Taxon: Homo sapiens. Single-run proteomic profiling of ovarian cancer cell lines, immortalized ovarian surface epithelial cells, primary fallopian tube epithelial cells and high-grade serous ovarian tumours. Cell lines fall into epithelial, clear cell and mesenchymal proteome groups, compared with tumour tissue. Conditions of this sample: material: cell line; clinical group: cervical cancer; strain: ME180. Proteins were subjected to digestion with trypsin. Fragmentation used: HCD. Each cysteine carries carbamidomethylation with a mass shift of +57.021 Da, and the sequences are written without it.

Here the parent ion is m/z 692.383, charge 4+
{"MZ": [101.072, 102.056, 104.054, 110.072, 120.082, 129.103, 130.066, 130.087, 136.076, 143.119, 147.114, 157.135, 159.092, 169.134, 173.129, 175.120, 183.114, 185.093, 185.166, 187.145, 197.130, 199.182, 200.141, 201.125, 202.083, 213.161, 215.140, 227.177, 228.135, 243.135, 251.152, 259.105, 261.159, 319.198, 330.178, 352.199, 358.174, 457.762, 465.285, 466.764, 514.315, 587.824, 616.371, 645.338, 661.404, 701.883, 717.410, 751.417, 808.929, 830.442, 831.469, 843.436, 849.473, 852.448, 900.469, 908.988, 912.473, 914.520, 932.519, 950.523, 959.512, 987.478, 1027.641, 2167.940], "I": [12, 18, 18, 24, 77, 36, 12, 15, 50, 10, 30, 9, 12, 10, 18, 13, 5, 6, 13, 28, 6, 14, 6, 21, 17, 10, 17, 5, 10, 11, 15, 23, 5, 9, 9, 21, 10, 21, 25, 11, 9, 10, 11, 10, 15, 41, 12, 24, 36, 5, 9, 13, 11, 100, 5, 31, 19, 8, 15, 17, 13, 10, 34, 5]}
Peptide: TLHLPVSTTLSDVLDRVSDTPSITAK 99%
Molecular formula: C120H204N32O42
Calculated mass: 2765.4811 Da
Backbone bonds with an ion: 16 of 25
Observed mass: 2765.503 Da
Order not shown by the fragments: T1-L2, P5-V6, S7-T8, R16-D19, P21-I23, T24-A25
Assigned peaks:
| m/z | ion |
|---|---|
| 147.11 | y1 |
| 319.20 | y3 |
| 616.37 | y6 |
| 717.41 | y7 |
| 587.82 | y11^2+ |
| 645.34 | y12^2+ |
| 701.88 | y13^2+ |
| 751.42 | y14^2+ |
| 808.93 | y15^2+ |
| 852.45 | y16^2+ |
| 908.99 | y17^2+ |
| 959.51 | y18^2+ |
| 215.14 | b2 |
| 352.20 | b3 |
| 465.29 | b4 |
| 661.40 | b6 |
| 849.47 | b8 |
| 950.52 | b9 |
| 129.10 | y1-H2O |
| 130.09 | y1-NH3 |
| 200.14 | y2-H2O |
| 201.13 | y2-NH3 |
| 251.15 | y5-H2O^2+ |
| 843.44 | y16-H2O^2+ |
| 900.47 | y17-NH3^2+ |
| 197.13 | b2-H2O |
| 831.47 | b8-H2O |
| 932.52 | b9-H2O |
| 466.76 | b9-H2O^2+ |
| 187.15 | a2 |
| 185.09 | int. PS |
| 185.17 | int. VL-CO |
| 213.16 | int. VL |
| 110.07 | imm. H |